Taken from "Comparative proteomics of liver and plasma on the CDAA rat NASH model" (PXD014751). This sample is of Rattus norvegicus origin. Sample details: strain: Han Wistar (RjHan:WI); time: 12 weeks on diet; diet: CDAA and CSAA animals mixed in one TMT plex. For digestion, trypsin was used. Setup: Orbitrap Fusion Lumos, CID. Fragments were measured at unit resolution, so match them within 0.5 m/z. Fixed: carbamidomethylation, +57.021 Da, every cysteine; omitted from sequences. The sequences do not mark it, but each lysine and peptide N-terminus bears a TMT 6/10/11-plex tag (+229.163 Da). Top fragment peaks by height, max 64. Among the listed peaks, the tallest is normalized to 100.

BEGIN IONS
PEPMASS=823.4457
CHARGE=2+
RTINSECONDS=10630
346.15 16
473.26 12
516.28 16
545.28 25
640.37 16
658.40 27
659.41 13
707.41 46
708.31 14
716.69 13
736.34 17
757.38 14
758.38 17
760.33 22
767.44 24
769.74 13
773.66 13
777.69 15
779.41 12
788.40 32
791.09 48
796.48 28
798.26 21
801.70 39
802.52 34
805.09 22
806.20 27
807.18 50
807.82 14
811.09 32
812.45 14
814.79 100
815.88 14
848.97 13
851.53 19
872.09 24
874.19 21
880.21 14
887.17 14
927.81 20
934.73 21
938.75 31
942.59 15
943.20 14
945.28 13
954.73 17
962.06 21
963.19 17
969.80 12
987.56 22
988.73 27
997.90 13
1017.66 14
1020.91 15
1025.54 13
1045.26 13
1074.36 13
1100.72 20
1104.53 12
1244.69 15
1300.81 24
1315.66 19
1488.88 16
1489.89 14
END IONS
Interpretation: TANLMNLLAENGR
Confidence: 99%
Could also be: none
Mods: only the fixed ones; Calculated mass: 1644.8820 Da; Precursor mass error: -3.1 ppm; Backbone bonds with an ion: 8 of 12; Peptide ends: one end was not made by the enzyme
Matched peaks: 346.15 y3, 516.28 b3, 658.40 y12++, 760.33 b5, 814.79 parent-H2O++, 987.56 b7, 1017.66 y9, 1100.72 b8, 1244.69 y11, 1300.81 b10, 1315.66 y12